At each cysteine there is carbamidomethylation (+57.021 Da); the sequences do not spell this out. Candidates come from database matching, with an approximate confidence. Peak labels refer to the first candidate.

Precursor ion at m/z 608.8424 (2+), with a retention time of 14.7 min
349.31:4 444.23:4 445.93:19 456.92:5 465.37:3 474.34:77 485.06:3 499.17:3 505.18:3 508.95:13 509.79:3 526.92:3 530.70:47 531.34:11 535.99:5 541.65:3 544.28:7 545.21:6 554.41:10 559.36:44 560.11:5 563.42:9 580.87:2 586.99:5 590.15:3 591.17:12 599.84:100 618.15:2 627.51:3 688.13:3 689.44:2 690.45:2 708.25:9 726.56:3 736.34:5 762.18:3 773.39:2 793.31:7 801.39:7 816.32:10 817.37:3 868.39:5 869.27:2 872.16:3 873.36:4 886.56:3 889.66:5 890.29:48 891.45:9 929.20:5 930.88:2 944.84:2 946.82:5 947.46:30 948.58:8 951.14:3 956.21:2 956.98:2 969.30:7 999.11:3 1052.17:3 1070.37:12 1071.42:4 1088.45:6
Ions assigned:
445.93: y8++
474.34: y9++
508.95: y4
509.79: y4 13C
530.70: y10++
559.36: y11++
590.15: y5-H2O
591.17: b7-H2O or y5-NH3
599.84: p-H2O++
708.25: b8
736.34: y6
793.31: y7
868.39: b9
869.27: b9 13C
873.36: y8-NH3
890.29: y8
891.45: y8 13C
947.46: y9
948.58: y9 13C
969.30: b10
1070.37: b11
1071.42: b11 13C
Peptide matches: {"VGIGPGKVCTTK": "99%"}
Bonds covered: 10 of 11
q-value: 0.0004
Stretches of unproven order: K7-V8

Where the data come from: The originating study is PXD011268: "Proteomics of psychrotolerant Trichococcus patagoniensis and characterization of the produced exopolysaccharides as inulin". Organism: Trichococcus patagoniensis. Recorded for this sample: strain: DSM 18806T; material: cells; treatment: growth at 30 °C; extract: French press lysate, in-gel tryptic digest; fraction: gel slice c. Proteolysis was carried out with trypsin. Spectra were recorded on LTQ Orbitrap using CID fragmentation. Low-resolution MS/MS; allow 0.5 m/z on fragment masses.